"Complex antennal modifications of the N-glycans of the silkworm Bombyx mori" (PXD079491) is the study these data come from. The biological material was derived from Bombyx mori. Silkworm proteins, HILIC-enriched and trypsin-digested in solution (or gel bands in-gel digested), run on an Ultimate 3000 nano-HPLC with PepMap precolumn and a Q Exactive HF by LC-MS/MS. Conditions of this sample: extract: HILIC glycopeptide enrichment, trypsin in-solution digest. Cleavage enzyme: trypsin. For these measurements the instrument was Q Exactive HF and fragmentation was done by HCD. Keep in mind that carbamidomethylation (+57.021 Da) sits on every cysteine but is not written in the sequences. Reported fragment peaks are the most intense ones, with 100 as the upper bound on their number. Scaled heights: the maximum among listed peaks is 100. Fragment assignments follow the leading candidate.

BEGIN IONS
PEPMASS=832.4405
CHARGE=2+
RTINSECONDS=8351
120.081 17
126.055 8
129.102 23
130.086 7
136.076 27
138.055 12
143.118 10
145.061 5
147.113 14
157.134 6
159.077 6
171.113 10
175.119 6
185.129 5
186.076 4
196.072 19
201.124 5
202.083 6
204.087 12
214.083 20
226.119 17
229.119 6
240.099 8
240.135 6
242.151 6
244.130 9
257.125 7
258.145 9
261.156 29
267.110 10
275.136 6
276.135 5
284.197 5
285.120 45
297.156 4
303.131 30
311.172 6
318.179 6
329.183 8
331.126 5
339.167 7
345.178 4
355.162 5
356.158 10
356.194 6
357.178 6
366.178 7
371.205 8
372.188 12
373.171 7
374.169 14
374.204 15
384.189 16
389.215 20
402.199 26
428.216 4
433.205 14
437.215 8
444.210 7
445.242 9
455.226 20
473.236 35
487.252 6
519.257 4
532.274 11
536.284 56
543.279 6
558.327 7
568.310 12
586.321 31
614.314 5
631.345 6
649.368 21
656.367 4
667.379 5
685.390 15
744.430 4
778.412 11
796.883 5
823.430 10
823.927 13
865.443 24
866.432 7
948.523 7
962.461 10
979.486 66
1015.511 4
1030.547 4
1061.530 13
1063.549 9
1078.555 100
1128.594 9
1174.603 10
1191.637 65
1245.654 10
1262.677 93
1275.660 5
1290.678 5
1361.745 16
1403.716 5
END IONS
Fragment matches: 147.113 = y1 +K; 261.156 = y2 +N; 389.215 = y3 +Q; 536.284 = y4 +F; 649.368 = y5 +I; 778.412 = y6 +E; 865.443 = y7 +S; 979.486 = y8 +N; 1078.555 = y9 +V; 1191.637 = y10 +I; 1262.677 = y11 +A; 1361.745 = y12 +V; 145.061 = b2 +GS; 303.131 = b4 +SA; 402.199 = b5 +V; 473.236 = b6 +A; 586.321 = b7 +I; 685.390 = b8 +V; 1015.511 = b11 +NSE; 1128.594 = b12 +I; 1275.660 = b13 +F; 1403.716 = b14 +Q; 129.102 = y1-H2O; 130.086 = y1-NH3; 244.130 = y2-NH3; 371.205 = y3-H2O; 372.188 = y3-NH3; 519.257 = y4-NH3; 962.461 = y8-NH3; 1061.530 = y9-NH3; 1174.603 = y10-NH3; 1245.654 = y11-NH3; 214.083 = b3-H2O; 285.120 = b4-H2O; 384.189 = b5-H2O; 455.226 = b6-H2O; 568.310 = b7-H2O; 667.379 = b8-H2O; 275.136 = a4; 374.204 = a5; 445.242 = a6; 558.327 = a7; 823.430 = prec-H2O^2; 823.927 = prec-NH3^2; 143.118 = internal-AV-CO; 157.134 = internal-AI-CO; 159.077 = internal-SA; 171.113 = internal-AV; 185.129 = internal-AI; 202.083 = internal-NS; 240.135 = internal-SAV-H2O; 242.151 = internal-AVA; 258.145 = internal-SAV; 276.135 = internal-FQ; 284.197 = internal-VAI; 329.183 = internal-SAVA; 331.126 = internal-NSE; 345.178 = internal-SSAV; 444.210 = internal-NSEI; 120.081 = imm F
Peptide matches:
1. GSSAVAIVNSEIFQNK (99%)
Molecular formula: C72H118N20O25
Calculated mass: 1662.8577 Da
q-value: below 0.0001
From protein: Peroxisomal multifunctional enzyme type 2 (101745499, A0A8R2AN00)
Observed mass: 1662.866 Da
Stretches of unproven order: G1-S2, S3-A4